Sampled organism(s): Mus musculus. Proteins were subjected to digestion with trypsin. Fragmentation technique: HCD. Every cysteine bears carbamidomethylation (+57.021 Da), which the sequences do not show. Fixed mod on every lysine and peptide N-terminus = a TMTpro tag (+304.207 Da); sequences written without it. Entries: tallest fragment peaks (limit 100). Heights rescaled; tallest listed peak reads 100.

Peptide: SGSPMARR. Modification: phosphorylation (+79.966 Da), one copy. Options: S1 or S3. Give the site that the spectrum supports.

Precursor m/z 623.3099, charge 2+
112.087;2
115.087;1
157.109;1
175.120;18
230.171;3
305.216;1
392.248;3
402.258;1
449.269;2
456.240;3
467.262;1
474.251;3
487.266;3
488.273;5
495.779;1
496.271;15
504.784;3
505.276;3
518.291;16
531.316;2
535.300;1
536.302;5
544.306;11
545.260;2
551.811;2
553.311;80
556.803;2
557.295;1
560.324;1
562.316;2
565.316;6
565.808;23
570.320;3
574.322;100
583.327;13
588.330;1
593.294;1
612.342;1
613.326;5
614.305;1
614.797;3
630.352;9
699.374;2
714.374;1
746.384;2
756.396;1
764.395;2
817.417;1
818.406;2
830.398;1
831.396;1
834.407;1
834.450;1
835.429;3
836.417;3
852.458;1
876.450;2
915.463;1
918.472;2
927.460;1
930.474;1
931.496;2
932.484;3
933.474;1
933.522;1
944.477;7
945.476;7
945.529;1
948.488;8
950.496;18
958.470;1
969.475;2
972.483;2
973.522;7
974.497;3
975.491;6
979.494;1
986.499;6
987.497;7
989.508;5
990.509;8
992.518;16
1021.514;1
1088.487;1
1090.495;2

The signal assigned to b(1)+ at 392.248 and b(2)+ at 449.269 is compatible with S3 and not with S1. The modification is on S3: SGS(ph)PMARR.

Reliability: near certain
Marked peaks:
- 175.120: y(1)+
- 402.258: y(3)+
- 630.352: y(5)+
- 392.248: b(1)+
- 449.269: b(2)+
- 157.109: y(1)-H2O+
- 613.326: y(5)-NH3+
- 699.374: y(6)-H3PO4+
- 756.396: y(7)-H3PO4+
- 518.291: b(3)-H3PO4+
- 746.384: b(5)-H3PO4+
- 817.417: b(6)-H3PO4+
- 973.522: b(7)-H3PO4+
- 487.266: b(7)-H3PO4++
- 574.322: precursor-H3PO4++
- 614.305: precursor-H2O++
- 614.797: precursor-NH3++
- 456.240: int(PMAR)
- 112.087: imm. R-NH3
- 305.216: whole tag